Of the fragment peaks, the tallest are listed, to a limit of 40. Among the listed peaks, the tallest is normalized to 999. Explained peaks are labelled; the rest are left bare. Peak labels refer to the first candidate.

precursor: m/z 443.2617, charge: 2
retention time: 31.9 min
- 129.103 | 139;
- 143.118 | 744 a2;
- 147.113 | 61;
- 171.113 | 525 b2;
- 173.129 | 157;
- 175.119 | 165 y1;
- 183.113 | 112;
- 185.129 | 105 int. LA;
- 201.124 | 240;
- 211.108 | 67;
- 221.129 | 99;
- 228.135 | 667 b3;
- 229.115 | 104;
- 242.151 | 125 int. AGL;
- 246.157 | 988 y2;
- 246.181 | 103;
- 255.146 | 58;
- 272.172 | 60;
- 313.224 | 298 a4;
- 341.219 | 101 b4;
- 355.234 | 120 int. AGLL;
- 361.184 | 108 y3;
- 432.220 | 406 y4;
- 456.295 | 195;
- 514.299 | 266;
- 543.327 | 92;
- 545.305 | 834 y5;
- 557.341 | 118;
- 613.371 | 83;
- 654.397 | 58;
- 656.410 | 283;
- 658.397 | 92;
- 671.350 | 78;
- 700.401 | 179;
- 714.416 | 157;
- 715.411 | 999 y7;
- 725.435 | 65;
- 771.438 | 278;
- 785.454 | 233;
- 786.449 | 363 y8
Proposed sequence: VAGLLADAR, high
Molecular formula: C38H68N12O12; Monoisotopic mass: 884.5080 Da; Bonds covered: 8 of 8; From protein: Proteasome subunit alpha type-3 (PSMA3, P25788); Order taken from the database: none

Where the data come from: This sample is of Homo sapiens origin. Precursor fragmentation: HCD.